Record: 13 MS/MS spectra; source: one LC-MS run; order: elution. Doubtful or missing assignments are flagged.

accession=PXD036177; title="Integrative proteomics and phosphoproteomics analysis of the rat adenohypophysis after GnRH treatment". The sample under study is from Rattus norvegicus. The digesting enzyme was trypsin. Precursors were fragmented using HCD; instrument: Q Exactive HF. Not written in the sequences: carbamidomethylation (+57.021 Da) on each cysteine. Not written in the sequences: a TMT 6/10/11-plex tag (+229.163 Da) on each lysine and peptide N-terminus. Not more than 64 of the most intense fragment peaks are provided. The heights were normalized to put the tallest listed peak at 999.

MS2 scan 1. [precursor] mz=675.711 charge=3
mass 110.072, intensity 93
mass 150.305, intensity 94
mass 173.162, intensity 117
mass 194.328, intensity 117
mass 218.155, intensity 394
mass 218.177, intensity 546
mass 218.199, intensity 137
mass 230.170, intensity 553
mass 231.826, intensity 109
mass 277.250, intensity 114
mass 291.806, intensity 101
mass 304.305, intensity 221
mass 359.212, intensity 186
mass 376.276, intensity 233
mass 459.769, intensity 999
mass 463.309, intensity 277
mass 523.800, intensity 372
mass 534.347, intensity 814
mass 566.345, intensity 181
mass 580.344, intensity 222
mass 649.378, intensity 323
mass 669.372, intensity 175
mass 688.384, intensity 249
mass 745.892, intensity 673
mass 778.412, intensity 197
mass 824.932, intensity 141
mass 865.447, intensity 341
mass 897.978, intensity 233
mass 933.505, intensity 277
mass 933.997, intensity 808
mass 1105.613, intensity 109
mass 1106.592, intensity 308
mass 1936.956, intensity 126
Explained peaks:
intact tag	230.17
b1	359.21
y1	376.28
b4^2	459.77
y2	463.31
b5^2	523.80
y3	534.35
b6^2	580.34
y4	649.38
precursor-H2O^3	669.37
b8^2	688.38
b9^2	745.89
y5	778.41
b11^2	824.93
y6	865.45
y8	1106.59
Plausible peptides:
#1 ESKDQLSEDASK via the M+1 peak, very strong
PTMs: only the fixed ones
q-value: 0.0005
Order not shown by the fragments: S2-D4

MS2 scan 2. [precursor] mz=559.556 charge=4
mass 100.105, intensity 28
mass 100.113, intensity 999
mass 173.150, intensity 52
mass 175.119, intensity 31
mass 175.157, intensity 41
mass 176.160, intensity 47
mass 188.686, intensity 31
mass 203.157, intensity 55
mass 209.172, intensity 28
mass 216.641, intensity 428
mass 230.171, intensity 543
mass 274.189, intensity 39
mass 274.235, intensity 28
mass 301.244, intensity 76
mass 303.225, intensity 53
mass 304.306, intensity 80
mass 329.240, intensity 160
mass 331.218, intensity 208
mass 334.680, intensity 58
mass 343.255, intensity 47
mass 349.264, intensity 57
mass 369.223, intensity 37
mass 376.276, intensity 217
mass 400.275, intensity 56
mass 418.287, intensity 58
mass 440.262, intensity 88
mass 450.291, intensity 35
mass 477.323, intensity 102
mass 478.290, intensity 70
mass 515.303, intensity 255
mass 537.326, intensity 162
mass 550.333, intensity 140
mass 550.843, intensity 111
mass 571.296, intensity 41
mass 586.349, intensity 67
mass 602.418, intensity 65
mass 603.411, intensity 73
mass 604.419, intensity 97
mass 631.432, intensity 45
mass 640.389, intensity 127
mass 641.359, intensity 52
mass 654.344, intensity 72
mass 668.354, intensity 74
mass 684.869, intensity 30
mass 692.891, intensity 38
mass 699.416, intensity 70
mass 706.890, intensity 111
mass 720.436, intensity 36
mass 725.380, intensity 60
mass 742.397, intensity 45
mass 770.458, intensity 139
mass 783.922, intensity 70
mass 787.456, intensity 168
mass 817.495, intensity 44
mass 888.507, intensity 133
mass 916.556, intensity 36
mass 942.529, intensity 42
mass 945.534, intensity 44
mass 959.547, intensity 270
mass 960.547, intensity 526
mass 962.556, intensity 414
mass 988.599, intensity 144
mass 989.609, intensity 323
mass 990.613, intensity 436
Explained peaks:
y1	175.12
intact tag	230.17
y6^2	334.68
b1	343.26
y3	369.22
y4	440.26
y5	571.30
y6	668.35
b12^2	706.89
y7	725.38
b14^2	783.92
Plausible peptides:
#1 IVAERPGTNSTGPGPMAPPR via the M+1 peak, strong
PTMs: only the fixed ones
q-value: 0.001
Order not shown by the fragments: V2-G12

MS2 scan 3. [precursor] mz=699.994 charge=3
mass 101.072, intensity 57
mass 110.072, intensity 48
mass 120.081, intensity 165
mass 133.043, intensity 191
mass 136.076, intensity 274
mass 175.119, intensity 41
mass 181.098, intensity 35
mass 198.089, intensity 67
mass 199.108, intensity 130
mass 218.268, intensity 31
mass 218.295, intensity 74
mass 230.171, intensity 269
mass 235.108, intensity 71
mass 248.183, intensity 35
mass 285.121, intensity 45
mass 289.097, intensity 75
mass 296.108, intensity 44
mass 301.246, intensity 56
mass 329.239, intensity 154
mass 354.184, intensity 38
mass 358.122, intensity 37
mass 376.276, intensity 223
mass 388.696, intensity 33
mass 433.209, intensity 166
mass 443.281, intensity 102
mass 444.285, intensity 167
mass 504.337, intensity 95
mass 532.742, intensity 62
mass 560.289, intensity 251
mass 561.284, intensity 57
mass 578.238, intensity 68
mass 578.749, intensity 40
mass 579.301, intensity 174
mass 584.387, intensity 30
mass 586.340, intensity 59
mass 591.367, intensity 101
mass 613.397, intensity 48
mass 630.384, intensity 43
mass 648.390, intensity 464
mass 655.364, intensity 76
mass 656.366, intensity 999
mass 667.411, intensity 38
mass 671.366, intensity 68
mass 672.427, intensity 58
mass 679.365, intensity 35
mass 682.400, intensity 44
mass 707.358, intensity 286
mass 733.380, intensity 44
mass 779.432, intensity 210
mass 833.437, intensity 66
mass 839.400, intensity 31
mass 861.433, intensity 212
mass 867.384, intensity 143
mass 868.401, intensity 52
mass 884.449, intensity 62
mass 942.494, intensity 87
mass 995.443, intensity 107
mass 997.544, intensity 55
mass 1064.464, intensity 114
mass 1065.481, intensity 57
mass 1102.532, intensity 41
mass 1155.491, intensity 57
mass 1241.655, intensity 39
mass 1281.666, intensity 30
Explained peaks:
imm. Q	101.07
imm. F	120.08
imm. C(cam)	133.04
imm. Y	136.08
intact tag	230.17
y1	376.28
y2	504.34
b4	560.29
y3	591.37
y4-H2O	630.38
y4	648.39
a5	679.37
b5	707.36
y5	779.43
a6	839.40
b6	867.38
y6	942.49
b7	995.44
y7	1102.53
b8	1155.49
Plausible peptides:
#1 GSGEFCQCYMGSQK via the M+1 peak, very strong
PTMs: only the fixed ones
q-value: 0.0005
Protein's organism: Rattus norvegicus
Order not shown by the fragments: G1-E4

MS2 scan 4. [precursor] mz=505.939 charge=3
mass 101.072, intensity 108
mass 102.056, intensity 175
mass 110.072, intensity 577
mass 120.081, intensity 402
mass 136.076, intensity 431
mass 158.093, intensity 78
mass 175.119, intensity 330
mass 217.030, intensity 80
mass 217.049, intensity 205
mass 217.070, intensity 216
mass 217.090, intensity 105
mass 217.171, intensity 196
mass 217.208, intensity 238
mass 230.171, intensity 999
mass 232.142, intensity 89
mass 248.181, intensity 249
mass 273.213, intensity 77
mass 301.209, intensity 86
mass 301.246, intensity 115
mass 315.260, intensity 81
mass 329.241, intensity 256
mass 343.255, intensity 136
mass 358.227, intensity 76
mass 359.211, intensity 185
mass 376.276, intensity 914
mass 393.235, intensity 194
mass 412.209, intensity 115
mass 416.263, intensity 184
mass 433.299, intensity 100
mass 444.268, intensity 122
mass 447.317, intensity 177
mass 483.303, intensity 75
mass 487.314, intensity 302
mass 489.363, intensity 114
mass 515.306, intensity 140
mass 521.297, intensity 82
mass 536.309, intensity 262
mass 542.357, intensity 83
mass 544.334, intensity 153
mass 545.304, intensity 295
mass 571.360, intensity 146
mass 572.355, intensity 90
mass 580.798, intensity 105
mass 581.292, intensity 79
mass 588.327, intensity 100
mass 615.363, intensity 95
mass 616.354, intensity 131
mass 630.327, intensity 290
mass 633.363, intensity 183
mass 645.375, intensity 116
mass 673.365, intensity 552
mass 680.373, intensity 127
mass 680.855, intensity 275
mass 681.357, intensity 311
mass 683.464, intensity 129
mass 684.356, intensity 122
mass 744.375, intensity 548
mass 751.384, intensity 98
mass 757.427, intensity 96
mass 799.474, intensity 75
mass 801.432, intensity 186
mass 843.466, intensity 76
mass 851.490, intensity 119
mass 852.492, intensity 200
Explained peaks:
imm. E	102.06
y1-NH3	158.09
y1	175.12
intact tag	230.17
y2	232.14
a1	301.25
b1	329.24
y4	416.26
b2	444.27
a3	487.31
b3	515.31
y5	545.30
b4	630.33
y7	673.37
b5	744.38
Plausible peptides:
#1 VN(deam)ADNVGAEALGR, very strong
PTMs: deamidation on N2
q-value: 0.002
Protein's organism: Rattus norvegicus
Order not shown by the fragments: G7-A8, A10-L11

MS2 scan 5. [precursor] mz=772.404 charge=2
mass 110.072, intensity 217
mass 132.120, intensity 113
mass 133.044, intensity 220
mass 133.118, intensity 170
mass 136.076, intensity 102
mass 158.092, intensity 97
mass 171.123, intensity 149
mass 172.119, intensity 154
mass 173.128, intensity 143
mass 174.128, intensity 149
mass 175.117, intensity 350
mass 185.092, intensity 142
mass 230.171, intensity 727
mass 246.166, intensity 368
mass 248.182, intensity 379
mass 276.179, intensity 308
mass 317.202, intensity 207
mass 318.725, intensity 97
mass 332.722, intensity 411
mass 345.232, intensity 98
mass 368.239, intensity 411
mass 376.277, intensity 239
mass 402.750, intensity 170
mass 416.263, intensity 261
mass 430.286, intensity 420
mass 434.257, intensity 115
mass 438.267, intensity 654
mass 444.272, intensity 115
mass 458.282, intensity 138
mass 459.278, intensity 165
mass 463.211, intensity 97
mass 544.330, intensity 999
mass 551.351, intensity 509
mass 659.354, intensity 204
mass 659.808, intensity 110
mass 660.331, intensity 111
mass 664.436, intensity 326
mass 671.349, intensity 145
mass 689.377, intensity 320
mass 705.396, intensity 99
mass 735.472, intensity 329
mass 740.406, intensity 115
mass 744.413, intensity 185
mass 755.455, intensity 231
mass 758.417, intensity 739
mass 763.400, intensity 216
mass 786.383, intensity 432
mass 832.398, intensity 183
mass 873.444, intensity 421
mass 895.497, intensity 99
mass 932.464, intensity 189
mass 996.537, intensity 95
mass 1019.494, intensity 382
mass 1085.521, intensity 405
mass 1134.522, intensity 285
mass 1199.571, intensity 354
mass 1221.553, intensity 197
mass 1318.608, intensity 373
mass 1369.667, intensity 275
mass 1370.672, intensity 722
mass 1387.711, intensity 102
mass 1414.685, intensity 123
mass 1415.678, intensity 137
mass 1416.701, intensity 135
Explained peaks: no ion series assigned
Plausible peptides: no reliable match

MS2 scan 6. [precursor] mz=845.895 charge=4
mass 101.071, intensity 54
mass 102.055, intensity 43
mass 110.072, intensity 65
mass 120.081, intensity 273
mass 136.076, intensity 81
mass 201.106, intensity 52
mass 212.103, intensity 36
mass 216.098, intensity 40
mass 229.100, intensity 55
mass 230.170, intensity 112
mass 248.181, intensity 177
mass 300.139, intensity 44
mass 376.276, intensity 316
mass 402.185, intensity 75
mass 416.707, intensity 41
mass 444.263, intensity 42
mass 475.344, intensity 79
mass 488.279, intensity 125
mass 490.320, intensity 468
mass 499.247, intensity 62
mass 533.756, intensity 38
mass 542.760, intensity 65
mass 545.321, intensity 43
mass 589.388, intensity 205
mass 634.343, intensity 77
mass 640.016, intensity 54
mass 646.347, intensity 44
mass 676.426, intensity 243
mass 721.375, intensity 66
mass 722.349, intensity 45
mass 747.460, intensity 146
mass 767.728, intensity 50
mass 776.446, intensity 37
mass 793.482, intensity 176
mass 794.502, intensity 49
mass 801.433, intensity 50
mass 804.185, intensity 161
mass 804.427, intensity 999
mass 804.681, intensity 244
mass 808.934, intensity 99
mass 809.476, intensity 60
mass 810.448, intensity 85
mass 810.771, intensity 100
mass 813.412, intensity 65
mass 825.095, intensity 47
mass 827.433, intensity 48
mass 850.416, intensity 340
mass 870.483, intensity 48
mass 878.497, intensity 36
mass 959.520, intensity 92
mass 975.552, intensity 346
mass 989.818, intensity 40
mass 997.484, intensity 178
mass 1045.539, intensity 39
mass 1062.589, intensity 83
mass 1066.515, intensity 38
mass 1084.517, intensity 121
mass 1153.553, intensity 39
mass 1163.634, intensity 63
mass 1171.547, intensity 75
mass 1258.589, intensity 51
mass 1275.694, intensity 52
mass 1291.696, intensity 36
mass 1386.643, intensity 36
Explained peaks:
imm. Q	101.07
imm. E	102.06
imm. F	120.08
internal-PM-CO	201.11
internal-SQ	216.10
internal-PM	229.10
intact tag	230.17
internal-PMA	300.14
y1	376.28
y7^2	488.28
y2	490.32
y3	589.39
b3	634.34
y10^2	646.35
y4	676.43
b4	721.38
y5	747.46
b5	850.42
y6	878.50
y7	975.55
b6	997.48
y8	1062.59
b7-H2O	1066.52
b7	1084.52
b8-H2O	1153.55
y9	1163.63
b8	1171.55
b9	1258.59
y10	1291.70
b10	1386.64
Plausible peptides:
#1 FQESEFSSSQGEDEN(deam)SAQTSPMASVNK, moderate
#2 FQESEFSSSQGEDENSAQTSPMASVNK via the M+1 peak, very weak
Either deamidation, or the instrument picked a heavier isotope.
Protein's organism: Rattus norvegicus

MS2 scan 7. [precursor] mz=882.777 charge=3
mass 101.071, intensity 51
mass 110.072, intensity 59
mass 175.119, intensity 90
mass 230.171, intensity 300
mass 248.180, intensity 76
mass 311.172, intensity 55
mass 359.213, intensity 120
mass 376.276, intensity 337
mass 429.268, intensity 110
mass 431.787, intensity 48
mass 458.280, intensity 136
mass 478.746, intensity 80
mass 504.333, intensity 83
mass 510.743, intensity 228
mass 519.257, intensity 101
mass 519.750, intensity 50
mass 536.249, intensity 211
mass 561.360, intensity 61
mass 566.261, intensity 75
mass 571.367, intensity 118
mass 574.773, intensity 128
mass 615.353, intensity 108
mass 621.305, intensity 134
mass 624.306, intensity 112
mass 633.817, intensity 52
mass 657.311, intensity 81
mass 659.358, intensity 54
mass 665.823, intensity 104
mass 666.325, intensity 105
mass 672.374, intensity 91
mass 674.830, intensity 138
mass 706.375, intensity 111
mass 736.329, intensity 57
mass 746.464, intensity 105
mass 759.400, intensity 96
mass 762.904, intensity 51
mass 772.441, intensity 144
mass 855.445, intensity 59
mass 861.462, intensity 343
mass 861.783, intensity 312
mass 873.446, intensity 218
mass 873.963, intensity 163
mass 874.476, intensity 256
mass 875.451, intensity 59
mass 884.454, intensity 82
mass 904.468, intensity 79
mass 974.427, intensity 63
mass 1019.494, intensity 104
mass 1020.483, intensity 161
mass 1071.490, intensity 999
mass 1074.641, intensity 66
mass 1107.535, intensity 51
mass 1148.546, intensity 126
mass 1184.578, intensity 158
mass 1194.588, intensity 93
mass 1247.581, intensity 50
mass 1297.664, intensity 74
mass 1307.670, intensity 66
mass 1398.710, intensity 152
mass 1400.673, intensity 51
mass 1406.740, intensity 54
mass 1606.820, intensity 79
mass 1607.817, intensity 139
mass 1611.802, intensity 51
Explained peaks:
imm. Q	101.07
imm. H	110.07
y1	175.12
intact tag	230.17
b2	429.27
y9^2	536.25
b3	615.35
y5	621.31
b4	672.37
y6	736.33
b5	759.40
b6-H2O	855.45
b6	873.45
b7	1020.48
y9	1071.49
b8	1148.55
y10	1184.58
y11	1297.66
y12	1398.71
y14-H2O	1607.82
Plausible peptides:
#1 AQWGSNM(ox)QVTLIPTHDSEVMR via the M+1 peak, very strong
PTMs: oxidation on M7
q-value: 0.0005
Protein's organism: Rattus norvegicus
Order not shown by the fragments: A1-Q2, P13-H15, S17-M20

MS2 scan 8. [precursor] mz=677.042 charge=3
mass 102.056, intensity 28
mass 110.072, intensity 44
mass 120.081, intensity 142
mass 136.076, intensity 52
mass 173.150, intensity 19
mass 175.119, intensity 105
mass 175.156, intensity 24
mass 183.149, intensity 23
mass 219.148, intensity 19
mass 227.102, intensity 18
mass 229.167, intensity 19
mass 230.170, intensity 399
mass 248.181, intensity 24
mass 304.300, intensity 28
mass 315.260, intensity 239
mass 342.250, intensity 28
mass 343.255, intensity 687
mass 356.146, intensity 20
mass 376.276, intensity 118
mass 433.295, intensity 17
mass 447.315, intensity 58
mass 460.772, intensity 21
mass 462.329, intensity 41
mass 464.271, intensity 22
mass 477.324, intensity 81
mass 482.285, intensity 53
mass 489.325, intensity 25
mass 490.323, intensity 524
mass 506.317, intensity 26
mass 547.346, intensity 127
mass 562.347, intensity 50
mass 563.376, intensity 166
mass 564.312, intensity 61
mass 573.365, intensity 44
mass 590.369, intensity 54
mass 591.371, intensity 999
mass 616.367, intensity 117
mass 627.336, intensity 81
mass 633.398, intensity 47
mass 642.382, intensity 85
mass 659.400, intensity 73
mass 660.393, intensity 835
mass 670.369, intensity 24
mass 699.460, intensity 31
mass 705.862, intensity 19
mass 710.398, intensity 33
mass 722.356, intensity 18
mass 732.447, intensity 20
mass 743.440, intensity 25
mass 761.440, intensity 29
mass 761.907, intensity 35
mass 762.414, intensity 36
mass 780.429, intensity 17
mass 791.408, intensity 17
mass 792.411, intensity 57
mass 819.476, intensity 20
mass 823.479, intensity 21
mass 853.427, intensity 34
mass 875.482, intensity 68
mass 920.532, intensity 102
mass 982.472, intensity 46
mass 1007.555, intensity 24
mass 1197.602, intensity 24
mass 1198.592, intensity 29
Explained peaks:
imm. H	110.07
imm. F	120.08
imm. Y	136.08
y1	175.12
intact tag	230.17
a1	315.26
b1	343.26
y8^2	460.77
y4-H2O	464.27
y4	482.29
b2	506.32
b4-H2O	642.38
b4	660.39
y6	710.40
b5	761.44
y7	823.48
b6	875.48
y8	920.53
y9	1007.56
Plausible peptides:
#1 LYGPTNFSPIIN(deam)HVAR, very strong
PTMs: deamidation on N12
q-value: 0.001
Protein's organism: Rattus norvegicus
Order not shown by the fragments: G3-P4, I11-N12, H13-A15

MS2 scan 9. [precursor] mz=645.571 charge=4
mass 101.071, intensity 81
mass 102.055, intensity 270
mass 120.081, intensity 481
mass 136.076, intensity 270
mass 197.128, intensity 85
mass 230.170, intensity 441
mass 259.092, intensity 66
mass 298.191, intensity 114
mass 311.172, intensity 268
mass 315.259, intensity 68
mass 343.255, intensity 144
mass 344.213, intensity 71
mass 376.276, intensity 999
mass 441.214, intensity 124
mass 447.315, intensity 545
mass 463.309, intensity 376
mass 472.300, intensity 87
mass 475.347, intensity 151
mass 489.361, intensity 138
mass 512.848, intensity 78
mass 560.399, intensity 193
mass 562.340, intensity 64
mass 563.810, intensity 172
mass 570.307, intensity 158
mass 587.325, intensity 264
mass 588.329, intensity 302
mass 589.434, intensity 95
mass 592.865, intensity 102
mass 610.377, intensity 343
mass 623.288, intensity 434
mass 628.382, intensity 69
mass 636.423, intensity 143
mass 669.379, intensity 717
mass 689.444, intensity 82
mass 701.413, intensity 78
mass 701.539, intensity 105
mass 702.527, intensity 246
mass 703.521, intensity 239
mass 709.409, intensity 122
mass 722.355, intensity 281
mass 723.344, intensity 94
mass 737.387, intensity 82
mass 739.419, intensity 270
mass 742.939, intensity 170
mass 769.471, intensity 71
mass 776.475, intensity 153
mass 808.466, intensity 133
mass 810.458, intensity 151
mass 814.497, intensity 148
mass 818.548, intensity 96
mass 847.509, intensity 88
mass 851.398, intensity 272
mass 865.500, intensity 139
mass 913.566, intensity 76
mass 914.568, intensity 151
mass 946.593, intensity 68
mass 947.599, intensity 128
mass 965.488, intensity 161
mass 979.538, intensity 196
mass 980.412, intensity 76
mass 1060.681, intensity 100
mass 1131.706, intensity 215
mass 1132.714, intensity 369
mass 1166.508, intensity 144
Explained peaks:
imm. Q	101.07
imm. E	102.06
imm. F	120.08
imm. Y	136.08
intact tag	230.17
y1	376.28
y2	447.32
y3	560.40
b3	623.29
y4	689.44
b4	722.36
y5	776.48
y6	847.51
b5	851.40
b8	1166.51
Plausible peptides:
#1 YDDVEEAN(deam)YFQQASELAK, strong
PTMs: deamidation on N8
Protein's organism: Rattus norvegicus
Order not shown by the fragments: Y1-D3, E6-N8, Y9-Q12

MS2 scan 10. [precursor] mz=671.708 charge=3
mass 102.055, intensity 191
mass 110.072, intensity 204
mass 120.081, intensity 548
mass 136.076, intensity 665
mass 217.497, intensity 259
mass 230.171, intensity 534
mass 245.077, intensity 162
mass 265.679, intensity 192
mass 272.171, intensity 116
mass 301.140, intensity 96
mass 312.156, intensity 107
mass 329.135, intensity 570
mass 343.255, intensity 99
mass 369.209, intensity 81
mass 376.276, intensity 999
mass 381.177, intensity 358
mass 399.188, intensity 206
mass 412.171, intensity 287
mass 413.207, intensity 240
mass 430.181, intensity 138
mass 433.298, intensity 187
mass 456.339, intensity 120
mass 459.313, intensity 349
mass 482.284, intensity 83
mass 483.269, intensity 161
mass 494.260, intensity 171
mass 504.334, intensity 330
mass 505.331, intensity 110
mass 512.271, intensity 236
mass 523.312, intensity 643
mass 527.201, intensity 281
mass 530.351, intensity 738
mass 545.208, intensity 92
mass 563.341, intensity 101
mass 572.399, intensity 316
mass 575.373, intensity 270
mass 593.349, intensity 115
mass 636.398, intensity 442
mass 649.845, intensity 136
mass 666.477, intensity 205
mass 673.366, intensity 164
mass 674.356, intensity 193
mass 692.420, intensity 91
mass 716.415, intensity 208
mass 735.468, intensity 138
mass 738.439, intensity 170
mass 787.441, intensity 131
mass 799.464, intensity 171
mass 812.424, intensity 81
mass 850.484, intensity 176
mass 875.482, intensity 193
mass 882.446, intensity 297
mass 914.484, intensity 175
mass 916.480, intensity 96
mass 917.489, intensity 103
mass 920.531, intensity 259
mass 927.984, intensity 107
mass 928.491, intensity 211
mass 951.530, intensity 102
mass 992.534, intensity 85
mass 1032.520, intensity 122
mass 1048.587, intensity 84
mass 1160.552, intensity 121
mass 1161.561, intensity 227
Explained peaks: no ion series assigned
Plausible peptides: unidentified

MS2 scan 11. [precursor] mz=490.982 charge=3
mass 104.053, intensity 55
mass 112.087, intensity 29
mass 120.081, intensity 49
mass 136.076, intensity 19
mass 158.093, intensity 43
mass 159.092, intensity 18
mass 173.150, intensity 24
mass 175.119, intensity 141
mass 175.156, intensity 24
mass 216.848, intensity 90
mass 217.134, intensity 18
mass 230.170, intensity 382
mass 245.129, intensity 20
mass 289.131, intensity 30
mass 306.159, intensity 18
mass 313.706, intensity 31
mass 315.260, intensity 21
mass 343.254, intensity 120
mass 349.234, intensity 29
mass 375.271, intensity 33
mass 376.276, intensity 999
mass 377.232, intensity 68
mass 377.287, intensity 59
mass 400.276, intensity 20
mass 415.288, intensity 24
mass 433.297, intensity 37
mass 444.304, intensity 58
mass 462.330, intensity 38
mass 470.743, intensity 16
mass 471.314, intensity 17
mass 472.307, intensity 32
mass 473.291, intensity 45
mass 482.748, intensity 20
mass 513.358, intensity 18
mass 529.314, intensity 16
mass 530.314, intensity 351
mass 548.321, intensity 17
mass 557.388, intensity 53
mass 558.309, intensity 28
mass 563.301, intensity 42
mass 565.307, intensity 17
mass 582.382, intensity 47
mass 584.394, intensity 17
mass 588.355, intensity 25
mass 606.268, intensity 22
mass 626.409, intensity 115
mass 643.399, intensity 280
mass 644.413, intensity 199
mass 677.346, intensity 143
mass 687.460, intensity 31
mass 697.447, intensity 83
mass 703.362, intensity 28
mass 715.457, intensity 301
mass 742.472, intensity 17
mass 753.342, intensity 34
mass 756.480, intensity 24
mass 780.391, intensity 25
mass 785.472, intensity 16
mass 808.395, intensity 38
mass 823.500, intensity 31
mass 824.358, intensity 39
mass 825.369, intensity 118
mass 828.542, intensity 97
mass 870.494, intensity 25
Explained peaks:
intact tag	230.17
a1	315.26
b1	343.25
y1	376.28
y2-H2O	415.29
y2	433.30
b2	444.30
y3	530.31
b3	557.39
b4-H2O	626.41
y4	643.40
b4	644.41
a5	687.46
b5-H2O	697.45
b5	715.46
y5	756.48
b6	828.54
Plausible peptides:
#1 LTLSALLD(-h2o)GK, strong
PTMs: dehydration on D8
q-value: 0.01
Protein's organism: Rattus norvegicus
Order not shown by the fragments: none

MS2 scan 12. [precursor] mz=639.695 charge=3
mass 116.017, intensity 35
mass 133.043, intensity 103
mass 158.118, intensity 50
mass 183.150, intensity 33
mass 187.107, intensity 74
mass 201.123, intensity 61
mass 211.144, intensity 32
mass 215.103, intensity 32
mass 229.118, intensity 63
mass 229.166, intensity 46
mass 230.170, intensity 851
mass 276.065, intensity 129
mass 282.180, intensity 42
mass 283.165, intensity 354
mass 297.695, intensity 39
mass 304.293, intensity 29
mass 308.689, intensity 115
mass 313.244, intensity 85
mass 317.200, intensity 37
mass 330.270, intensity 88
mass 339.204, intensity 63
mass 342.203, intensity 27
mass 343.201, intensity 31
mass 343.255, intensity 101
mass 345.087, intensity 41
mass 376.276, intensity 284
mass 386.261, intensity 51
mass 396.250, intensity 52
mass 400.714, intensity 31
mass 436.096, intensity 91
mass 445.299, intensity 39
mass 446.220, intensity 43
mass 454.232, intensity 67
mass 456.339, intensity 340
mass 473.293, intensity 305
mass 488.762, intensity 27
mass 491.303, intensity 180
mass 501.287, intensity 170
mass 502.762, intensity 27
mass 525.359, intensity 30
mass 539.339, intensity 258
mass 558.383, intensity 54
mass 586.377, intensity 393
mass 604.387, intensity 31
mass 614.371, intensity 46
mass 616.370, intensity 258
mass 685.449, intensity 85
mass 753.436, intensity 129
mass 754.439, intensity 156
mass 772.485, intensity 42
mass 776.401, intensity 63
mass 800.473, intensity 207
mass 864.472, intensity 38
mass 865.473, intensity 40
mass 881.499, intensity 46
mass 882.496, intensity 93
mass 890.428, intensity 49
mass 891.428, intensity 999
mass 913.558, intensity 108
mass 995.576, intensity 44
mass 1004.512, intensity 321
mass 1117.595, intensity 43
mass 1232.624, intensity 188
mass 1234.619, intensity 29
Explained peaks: no ion series assigned
Plausible peptides: unidentified

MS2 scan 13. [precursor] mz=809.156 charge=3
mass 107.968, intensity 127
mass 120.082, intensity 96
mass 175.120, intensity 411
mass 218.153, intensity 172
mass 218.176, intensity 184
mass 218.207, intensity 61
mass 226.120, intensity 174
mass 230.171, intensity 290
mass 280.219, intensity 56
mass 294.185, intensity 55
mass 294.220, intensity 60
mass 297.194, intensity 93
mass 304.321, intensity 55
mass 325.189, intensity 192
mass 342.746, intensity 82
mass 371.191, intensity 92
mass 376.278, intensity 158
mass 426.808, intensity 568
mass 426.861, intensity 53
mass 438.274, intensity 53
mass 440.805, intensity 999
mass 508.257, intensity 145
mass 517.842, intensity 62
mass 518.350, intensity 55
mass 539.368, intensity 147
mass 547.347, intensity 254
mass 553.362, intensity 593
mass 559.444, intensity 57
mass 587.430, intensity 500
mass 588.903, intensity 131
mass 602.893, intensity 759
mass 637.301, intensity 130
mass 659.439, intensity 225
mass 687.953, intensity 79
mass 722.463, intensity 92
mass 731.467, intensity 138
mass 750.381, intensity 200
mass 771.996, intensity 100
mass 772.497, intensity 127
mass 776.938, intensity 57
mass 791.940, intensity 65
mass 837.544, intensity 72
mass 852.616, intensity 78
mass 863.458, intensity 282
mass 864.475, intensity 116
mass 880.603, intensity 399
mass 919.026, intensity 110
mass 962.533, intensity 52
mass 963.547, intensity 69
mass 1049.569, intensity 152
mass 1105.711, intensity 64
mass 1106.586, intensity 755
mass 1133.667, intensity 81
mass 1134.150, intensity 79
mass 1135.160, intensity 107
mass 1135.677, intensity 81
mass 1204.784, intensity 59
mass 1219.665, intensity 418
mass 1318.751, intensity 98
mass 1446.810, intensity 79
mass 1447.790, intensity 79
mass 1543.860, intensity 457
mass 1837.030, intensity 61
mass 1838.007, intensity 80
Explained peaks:
imm. F	120.08
y1	175.12
internal-PGA	226.12
intact tag	230.17
internal-PPV	294.19
b1^2	294.22
internal-VPGA	325.19
b2^2	342.75
internal-PGAVI	438.27
b4^2	440.81
y4	508.26
b6^2	517.84
b7^2	553.36
a1	559.44
b1	587.43
b8^2	602.89
y5	637.30
b9^2	659.44
b10^2	687.95
b11-H2O^2	722.46
b11^2	731.47
y6	750.38
b12-H2O^2	772.00
b12-NH3^2	772.50
b13^2	837.54
a4	852.62
y7	863.46
b4	880.60
y18^2	919.03
y8	962.53
y9	1049.57
b7	1105.71
y10	1106.59
b8	1204.78
y11	1219.67
y12	1318.75
y14	1446.81
y15	1543.86
y18	1837.03
Plausible peptides:
#1 KPPVPGAVIGSVILEFADR via the M+2 peak, very strong
PTMs: only the fixed ones
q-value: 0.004
Protein's organism: Rattus norvegicus
Order not shown by the fragments: P3-V4, F16-D18